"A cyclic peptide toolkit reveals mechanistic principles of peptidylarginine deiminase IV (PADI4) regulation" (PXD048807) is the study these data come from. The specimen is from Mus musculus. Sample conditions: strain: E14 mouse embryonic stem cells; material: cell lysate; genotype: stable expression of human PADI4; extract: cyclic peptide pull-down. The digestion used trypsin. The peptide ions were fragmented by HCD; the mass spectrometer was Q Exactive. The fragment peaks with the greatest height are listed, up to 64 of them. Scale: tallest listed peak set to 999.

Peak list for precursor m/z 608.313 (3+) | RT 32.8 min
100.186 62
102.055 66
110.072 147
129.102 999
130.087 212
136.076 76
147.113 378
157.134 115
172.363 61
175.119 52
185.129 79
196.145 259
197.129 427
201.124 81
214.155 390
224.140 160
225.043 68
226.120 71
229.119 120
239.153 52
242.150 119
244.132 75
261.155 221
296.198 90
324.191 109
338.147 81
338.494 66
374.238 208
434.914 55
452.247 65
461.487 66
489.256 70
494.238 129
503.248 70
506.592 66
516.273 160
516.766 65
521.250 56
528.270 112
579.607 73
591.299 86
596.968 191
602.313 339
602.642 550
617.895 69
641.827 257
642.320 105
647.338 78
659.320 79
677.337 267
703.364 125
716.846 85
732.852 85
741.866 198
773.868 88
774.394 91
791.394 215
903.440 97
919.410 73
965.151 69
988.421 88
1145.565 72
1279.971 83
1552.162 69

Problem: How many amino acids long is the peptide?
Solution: Residue count: 16.

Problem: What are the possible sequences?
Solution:
- QLVEAHEQGKDVDLNK: 0.99

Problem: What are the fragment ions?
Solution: [(102.055, "imm E"), (110.072, "imm H"), (129.102, "y(1)-H2O"), (130.087, "y(1)-NH3"), (147.113, "y(1)"), (201.124, "internal VE-CO"), (214.155, "a(2)"), (224.140, "b(2)-H2O"), (229.119, "internal VE"), (242.150, "b(2)"), (244.132, "y(2)-NH3"), (261.155, "y(2)"), (324.191, "b(3)-NH3"), (338.147, "internal EAH"), (374.238, "y(3)"), (452.247, "b(4)-H2O"), (602.313, "precursor-H2O 3+"), (602.642, "precursor-NH3 3+"), (641.827, "y(11) 2+"), (659.320, "b(12)-NH3 2+"), (677.337, "y(12) 2+"), (703.364, "y(6)"), (716.846, "b(13)-NH3 2+"), (732.852, "y(13)-H2O 2+"), (741.866, "y(13) 2+"), (791.394, "y(14) 2+"), (1145.565, "y(10)")]

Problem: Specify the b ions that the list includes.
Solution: b2.

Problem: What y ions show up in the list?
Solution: y1, y2, y3, y6, y10, y11, y12, y13 and y14.

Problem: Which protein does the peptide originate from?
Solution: Elongator complex protein 3 (Elp3, Q9CZX0), residues 25 to 40.